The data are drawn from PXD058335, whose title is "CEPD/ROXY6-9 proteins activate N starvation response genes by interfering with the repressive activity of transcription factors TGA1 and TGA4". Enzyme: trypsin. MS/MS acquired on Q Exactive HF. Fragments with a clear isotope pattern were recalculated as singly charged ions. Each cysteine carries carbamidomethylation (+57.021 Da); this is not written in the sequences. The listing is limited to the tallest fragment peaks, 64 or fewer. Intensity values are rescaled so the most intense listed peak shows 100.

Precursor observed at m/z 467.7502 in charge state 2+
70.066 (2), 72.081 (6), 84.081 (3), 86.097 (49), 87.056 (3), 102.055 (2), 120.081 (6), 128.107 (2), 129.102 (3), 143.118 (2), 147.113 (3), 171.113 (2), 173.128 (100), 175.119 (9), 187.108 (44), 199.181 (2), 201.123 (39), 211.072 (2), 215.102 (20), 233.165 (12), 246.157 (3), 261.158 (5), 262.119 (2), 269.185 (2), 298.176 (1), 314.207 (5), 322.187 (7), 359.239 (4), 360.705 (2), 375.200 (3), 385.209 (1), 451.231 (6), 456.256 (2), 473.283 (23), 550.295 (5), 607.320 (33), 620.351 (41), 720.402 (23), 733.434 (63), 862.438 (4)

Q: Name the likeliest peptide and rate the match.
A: DVLGVEFR, high, 90%

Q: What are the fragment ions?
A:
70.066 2 ?
72.081 6 imm V
84.081 3 ?
86.097 49 imm L/I
87.056 3 ?
102.055 2 imm E
120.081 6 imm F
128.107 2 ?
129.102 3 ?
143.118 2 ?
147.113 3 ?
171.113 2 ?
173.128 100 ?
175.119 9 y(1)
187.108 44 a(2)
199.181 2 ?
201.123 39 ?
211.072 2 ?
215.102 20 b(2)
233.165 12 ?
246.157 3 ?
261.158 5 ?
262.119 2 ?
269.185 2 ?
298.176 1 ?
314.207 5 ?
322.187 7 y(2)
359.239 4 ?
360.705 2 y(6)^2
375.200 3 ?
385.209 1 b(4)
451.231 6 y(3)
456.256 2 ?
473.283 23 ?
550.295 5 y(4)
607.320 33 y(5)
620.351 41 ?
720.402 23 y(6)
733.434 63 ?
862.438 4 ?

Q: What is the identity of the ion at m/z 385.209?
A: m/z 385.209 = b(4); the first 4 residues (DVLG), charge 1+.